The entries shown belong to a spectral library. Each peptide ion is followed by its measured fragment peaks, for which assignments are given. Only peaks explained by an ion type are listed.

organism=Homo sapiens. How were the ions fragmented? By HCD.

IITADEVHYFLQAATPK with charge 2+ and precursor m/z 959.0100
129.102 20 y1-H2O+
136.075 17 Imm-Y
147.112 17 y1+
199.180 38 a2+
226.155 21 y2-H2O+
227.175 20 b2+
244.165 100 y2+
328.222 13 b3+
345.213 21 y3+
417.162 7 TADE internal
487.283 7 y5+
588.316 6 y10++
643.335 12 b6+
728.425 13 y7+
742.390 15 b7+
795.402 18 y14++
845.926 30 y15++
875.496 24 y8+
879.467 26 b8+
902.472 7 y16++
949.993 30 precursor-H2O++
1038.565 45 y9+
1042.519 13 b9+
1157.619 6 y10-H2O+
1175.619 55 y10+
1189.590 16 b10+
1430.732 12 b12+
1655.829 13 b15-H2O+
1673.861 16 b15+
1690.842 12 y15+
Chance of being right: 0.99